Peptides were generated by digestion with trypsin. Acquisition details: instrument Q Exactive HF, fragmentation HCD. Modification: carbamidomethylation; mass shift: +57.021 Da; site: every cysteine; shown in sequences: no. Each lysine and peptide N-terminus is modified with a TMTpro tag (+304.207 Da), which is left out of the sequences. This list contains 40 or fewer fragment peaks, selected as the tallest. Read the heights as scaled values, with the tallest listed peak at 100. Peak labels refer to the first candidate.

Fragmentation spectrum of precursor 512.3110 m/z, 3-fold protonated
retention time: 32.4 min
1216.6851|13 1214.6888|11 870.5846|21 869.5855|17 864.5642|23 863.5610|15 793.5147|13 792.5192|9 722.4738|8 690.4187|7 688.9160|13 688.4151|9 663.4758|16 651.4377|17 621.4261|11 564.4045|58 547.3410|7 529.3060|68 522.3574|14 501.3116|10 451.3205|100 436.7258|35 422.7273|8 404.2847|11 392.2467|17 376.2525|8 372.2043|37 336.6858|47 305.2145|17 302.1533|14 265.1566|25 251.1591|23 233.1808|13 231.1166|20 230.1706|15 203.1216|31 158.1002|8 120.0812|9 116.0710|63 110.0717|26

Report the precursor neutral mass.
M = (m/z − 1.00728) × 3 = 1533.911 Da.

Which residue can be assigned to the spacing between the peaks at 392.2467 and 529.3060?
Measured gap 137.0593 versus residue mass 137.0589: a match to histidine (H).

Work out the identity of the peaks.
{"y1": 451.32, "b2": 529.31, "y2": 564.40, "b3²⁺": 336.69, "b4²⁺": 372.20, "b5²⁺": 436.73, "Imm-H": 110.07, "b2²⁺": 265.16, "whole tag": 305.21, "b1": 392.25, "y3": 663.48, "y5": 863.56, "a2": 501.31, "y4": 792.52}

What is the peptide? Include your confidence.
#1 SHE[+14.0157]AEVLK (0.90)

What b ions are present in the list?
b1, b2, b3, b4 and b5.

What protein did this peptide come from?
Stathmin (STMN1, P16949), residues 63 to 70.